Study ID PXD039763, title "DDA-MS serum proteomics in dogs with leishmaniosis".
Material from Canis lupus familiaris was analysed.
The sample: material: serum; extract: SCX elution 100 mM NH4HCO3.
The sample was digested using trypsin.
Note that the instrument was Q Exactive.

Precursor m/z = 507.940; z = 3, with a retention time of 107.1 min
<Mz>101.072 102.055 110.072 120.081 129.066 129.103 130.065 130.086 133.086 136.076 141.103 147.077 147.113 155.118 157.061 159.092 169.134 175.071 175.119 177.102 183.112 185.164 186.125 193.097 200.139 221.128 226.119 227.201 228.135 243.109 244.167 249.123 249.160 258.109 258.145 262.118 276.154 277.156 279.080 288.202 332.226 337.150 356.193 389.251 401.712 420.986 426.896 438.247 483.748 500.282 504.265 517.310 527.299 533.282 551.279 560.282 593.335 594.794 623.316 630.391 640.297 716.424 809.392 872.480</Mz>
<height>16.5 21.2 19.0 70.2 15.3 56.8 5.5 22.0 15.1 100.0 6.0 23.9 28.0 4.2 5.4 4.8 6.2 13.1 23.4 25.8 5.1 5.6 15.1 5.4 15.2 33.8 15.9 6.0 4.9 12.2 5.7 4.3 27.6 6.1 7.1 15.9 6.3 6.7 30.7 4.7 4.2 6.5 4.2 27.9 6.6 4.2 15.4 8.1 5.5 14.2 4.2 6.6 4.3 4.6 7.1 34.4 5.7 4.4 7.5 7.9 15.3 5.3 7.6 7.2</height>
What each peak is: y1 at 147.113, y2 at 332.226, y3 at 389.251, y4 at 517.310, y5 at 630.391, b2 at 175.071, y1-H2O at 129.103, y1-NH3 at 130.086, y4-NH3 at 500.282, b2-H2O at 157.061, b3-H2O at 258.109, a2 at 147.077, int. LNQ at 356.193, immonium Q at 101.072, immonium F at 120.081
Sequences that fit:
* SSTFNLNQLQGK[Carbamidomethyl]K [probable]
Mods: carbamidomethylation on K12; Molecular formula: C65H108N20O22; Theoretical neutral mass: 1520.7947 Da; Explained intensity: 33%; Precursor neutral mass: 1520.798 Da; Residues whose order the peaks leave open: T3-Q8